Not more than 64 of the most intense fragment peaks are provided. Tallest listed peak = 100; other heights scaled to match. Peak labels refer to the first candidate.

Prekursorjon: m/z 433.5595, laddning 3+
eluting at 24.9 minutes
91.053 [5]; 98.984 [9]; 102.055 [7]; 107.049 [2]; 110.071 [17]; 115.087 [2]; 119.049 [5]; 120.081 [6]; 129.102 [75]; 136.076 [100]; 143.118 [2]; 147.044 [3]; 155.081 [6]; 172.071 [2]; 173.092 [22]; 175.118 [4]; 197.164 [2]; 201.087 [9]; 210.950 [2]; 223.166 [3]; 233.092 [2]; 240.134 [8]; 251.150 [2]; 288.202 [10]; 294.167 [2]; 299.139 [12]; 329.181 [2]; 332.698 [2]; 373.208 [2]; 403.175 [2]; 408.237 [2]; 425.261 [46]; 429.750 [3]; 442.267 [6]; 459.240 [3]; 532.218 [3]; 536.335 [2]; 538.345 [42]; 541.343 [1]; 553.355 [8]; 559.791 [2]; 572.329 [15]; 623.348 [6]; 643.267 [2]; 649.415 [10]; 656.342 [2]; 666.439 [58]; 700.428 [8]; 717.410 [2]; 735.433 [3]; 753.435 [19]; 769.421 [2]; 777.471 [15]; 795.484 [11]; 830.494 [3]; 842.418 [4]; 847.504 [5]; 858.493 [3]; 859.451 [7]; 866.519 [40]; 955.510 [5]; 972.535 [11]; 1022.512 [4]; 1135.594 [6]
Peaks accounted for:
136.076: Imm-Y
425.261: y3
110.071: Imm-H
572.329: y4
299.139: a2
972.535: y8
288.202: y2
700.428: y5
120.081: Imm-F
1135.594: y9
955.510: y8-NH3
429.750: y7++
858.493: y7
408.237: y3-NH3
559.791: y9-NH3++
Best hit: YYNGTKFHRI
Probability: 0.99
Elemental formula: C61H87N17O15; Calculated monoisotopic mass: 1297.6568 Da; Explained intensity: 36%; Cleavages seen: 7 of 9; Measured neutral mass: 1297.657 Da

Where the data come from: Material from Homo sapiens was analysed. A protease was not used on the sample before the peptides were measured. MS instrument: Q Exactive.